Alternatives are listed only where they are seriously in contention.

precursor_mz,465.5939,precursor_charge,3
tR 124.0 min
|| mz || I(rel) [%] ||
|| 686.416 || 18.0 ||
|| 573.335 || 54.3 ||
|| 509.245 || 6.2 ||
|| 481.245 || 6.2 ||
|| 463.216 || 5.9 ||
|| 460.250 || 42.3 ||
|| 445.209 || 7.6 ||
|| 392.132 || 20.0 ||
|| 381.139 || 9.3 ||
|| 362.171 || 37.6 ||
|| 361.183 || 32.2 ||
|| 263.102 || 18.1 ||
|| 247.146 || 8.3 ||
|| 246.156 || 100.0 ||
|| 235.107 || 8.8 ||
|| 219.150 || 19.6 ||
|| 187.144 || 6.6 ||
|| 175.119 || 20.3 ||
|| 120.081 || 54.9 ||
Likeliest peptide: FVDFVTILVDAR [99%]
Precursor mass error: -0.5 ppm
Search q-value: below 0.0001
From protein: Ribosome biogenesis GTPase A (ylqF, A0AAX1K581)
Observed mass: 1393.760 Da
Fragment matches: y1 175.119, y2 246.156, y3 361.183, y4 460.250, y5 573.335, y6 686.416, b2 247.146, b3 362.171, b4 509.245, a2 219.150, a4 481.245, internal-DF-28 235.107, internal-DF 263.102, internal-DFVT 463.216, immonium F 120.081

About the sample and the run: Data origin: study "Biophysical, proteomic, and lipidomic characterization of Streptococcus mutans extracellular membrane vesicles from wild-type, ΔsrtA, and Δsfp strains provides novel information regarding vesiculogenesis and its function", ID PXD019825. Organism of origin: Streptococcus mutans serotype C. Sample details: material: cytoplasmic membrane; medium: Terleckyj defined medium; genotype: sfp deletion. The proteins had been digested by trypsin. The instrument used was Q Exactive HF.